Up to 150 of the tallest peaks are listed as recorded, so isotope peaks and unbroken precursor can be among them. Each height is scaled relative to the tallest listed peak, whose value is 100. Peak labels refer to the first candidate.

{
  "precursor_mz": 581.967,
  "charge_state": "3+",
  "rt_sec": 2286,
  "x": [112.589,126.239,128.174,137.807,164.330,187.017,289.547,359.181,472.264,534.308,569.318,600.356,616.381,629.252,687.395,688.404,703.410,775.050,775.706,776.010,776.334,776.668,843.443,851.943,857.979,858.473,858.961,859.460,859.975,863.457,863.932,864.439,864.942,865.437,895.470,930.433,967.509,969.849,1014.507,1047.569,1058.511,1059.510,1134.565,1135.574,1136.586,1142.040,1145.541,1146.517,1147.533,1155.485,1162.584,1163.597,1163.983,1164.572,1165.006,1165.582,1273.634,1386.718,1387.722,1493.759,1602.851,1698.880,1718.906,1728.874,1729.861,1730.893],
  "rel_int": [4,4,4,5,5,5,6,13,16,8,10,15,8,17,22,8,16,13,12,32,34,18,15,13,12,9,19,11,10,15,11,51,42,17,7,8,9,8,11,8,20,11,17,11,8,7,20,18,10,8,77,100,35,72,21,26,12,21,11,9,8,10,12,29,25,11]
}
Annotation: 616.381 = y5, 703.410 = y6 +S, 359.181 = z3 +EAR, 472.264 = z4 +L, 600.356 = z5 +K, 687.395 = z6 +S, 1493.759 = z13, 629.252 = c5, 930.433 = c8 +STI, 1058.511 = c9 +K, 1145.541 = c10 +S, 1273.634 = c11 +K, 1386.718 = c12 +L, 1059.510 = c9 iso1, 1387.722 = c12 iso1
Rank 1: HPMDMSTIKSKLEAR (prob. 0.99)
Elemental formula: C73H126N22O23S2
Calculated monoisotopic mass: 1742.8808 Da
Matched intensity: 19%
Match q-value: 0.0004
Stretches of unproven order: H1-P2, M3-M5, S6-I8, E13-R15

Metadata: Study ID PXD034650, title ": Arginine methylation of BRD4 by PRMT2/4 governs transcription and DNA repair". The sample comes from Homo sapiens. Experimental condition: strain: HEK293T; material: Myc-BRD4 immunoprecipitate gel band; genotype: overexpression of Myc-BRD4. Protease for the digest: trypsin. Fragment spectra were generated by ETD and measured on Orbitrap Fusion Lumos.